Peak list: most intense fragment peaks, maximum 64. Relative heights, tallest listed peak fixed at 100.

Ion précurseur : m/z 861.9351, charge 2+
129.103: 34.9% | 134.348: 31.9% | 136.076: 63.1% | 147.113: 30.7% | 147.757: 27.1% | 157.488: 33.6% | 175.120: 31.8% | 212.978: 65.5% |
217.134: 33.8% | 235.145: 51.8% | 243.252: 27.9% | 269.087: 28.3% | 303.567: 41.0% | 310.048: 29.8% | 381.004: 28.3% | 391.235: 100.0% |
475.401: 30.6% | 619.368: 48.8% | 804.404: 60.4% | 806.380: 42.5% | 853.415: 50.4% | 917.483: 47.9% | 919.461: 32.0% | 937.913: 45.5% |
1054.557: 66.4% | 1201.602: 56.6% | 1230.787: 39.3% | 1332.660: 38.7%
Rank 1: VYGTTFHINQGNPFK [probable, 90%]
Modifications: none | Formula: C80H115N21O22 | Explained intensity: 52% | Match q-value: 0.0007 | Residues whose order the peaks leave open: V1-T5, N9-N12, P13-F14
Fragment ions: y1 +K (147.113); y3 +PF (391.235); y7 (804.404); y8 +I (917.483); y9 +H (1054.557); y10 +F (1201.602); b7 (806.380); b8 +I (919.461); y1-H2O (129.103); a2 (235.145); precursor-NH3^2+ (853.415); imm. Y (136.076)

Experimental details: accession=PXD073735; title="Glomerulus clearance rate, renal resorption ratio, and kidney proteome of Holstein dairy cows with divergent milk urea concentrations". The sample was taken from Bos taurus. Conditions of this sample: strain: German Holstein; material: kidney cortex and medulla; medium: total mixed ration, 15% crude protein. Proteolytic enzyme: trypsin. MS/MS acquired on Q Exactive HF.